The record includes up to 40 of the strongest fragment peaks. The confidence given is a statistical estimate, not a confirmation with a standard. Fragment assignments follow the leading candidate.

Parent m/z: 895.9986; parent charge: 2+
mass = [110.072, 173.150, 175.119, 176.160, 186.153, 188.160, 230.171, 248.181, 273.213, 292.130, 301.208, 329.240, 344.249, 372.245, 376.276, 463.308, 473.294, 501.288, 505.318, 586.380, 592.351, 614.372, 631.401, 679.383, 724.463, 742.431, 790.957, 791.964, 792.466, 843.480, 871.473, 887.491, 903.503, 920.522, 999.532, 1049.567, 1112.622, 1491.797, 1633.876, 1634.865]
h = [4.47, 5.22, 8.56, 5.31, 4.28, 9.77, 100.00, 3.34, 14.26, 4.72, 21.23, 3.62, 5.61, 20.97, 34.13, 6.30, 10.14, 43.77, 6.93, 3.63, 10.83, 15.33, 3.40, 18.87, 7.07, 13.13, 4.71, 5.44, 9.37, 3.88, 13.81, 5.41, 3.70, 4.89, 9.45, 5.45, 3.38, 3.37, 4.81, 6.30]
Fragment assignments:
376.276: y1 +K[+229.1629]
505.318: y2 +E
592.351: y3 +S
679.383: y4 +S
792.466: y5 +L
920.522: y6 +Q
1049.567: y7 +E
301.208: b1 +[+229.1629]-A
372.245: b2 +A
501.288: b3 +E
614.372: b4 +L
742.431: b5 +Q
871.473: b6 +E
999.532: b7 +Q
1112.622: b8 +L
903.503: y6-NH3
273.213: a1
344.249: a2
473.294: a3
586.380: a4
843.480: a6
887.491: parent-NH3^2+
230.171: cleaved tag
Possible peptides:
1. [+229.1629]-AAELQEQLSSEK[+229.1629]	very strong
PTMs: a TMT 6/10/11-plex tag on the N-terminus and a TMT 6/10/11-plex tag on K12 | Calculated mass: 1789.9827 Da | Precursor mass error: -0.1 ppm | Explained intensity: 81% | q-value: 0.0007 | Protein match: A-kinase anchor protein 9 (Akap9, Q70FJ1) | Protein positions: 3038-3049 | Protein's organism: Mus musculus | Order not fixed by the main ion series: none

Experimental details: Organism(s): Mus musculus. Sample conditions: strain: C57BL/6 background; material: tibialis anterior muscle; health: mixed: healthy and Duchenne muscular dystrophy models; time: 16 weeks of age; multiplexed genotypes: wild type, mdx, mdx52 (3 mice each); fraction: IEF fraction 35. Enzyme used for proteolysis: trypsin. Instrument: Q Exactive (fragmentation by HCD).